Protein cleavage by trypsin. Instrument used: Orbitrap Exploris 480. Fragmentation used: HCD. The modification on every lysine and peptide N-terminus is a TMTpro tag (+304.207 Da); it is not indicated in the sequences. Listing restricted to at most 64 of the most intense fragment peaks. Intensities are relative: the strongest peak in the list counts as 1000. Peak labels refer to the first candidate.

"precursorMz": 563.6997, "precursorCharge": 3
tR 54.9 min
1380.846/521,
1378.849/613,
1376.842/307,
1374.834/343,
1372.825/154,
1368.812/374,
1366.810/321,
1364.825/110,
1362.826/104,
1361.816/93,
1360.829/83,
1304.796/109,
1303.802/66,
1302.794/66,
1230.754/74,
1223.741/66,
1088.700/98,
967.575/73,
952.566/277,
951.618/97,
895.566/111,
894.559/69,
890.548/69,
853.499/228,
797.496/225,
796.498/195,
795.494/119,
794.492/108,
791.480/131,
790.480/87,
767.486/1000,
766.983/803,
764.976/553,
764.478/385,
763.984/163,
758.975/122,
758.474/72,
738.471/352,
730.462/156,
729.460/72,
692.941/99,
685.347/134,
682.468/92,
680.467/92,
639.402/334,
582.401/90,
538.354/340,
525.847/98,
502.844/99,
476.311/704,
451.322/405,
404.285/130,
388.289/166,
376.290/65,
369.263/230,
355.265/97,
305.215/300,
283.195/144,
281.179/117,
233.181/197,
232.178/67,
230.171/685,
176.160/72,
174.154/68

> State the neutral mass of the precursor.
Computed: 1688.077 Da. Method: (m/z − 1.00728) × 3.

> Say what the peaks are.
451.322 = y1 +K, 538.354 = y2 +S, 639.402 = y3 +T, 738.471 = y4 +V, 853.499 = y5 +D, 952.566 = y6 +V, 369.263 = b1 2+ +K, 951.618 = b3 +VD, 476.311 = b3 2+, 525.847 = b4 2+ +V, 305.215 = cleaved tag

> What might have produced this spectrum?
KVDVTSK
Estimated confidence: 0.99
Close rivals: none in contention

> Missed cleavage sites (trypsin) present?
The count is 1, after K1.

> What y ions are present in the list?
y1, y2, y3, y4, y5 and y6.

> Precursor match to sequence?
Computed m/z 563.6957, giving +7.0 ppm error.